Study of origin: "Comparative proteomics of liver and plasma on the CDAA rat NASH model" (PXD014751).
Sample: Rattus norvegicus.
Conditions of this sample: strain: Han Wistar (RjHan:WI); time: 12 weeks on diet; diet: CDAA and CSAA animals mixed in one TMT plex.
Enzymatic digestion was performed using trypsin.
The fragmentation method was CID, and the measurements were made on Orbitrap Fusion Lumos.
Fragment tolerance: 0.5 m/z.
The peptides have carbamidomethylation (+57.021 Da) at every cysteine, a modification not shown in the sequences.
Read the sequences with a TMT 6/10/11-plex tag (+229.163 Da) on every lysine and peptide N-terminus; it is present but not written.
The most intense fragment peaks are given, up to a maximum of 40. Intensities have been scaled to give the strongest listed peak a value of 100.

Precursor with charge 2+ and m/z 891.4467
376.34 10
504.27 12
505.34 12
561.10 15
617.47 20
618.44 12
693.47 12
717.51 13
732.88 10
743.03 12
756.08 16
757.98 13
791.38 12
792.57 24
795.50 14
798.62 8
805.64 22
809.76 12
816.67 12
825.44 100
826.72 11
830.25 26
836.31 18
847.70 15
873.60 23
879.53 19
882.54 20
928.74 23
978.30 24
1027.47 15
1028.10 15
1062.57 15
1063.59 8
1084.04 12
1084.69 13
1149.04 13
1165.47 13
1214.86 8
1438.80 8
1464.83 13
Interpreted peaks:
  561.10 b3
  617.47 y5
  791.38 b5
  882.54 precursor-H2O++
  1165.47 b9
  1464.83 b11
Assignment: LFATEATSDWLNAN (prob. 85%)
Modified residues: only the fixed ones; Monoisotopic mass: 1780.8835 Da; Intensity explained: 14%; From protein: Carbamoyl-phosphate synthase [ammonia], mitochondrial (Cps1, P07756); Position in protein: 1388-1401; Species: Rattus norvegicus; Termini: one end was not made by the enzyme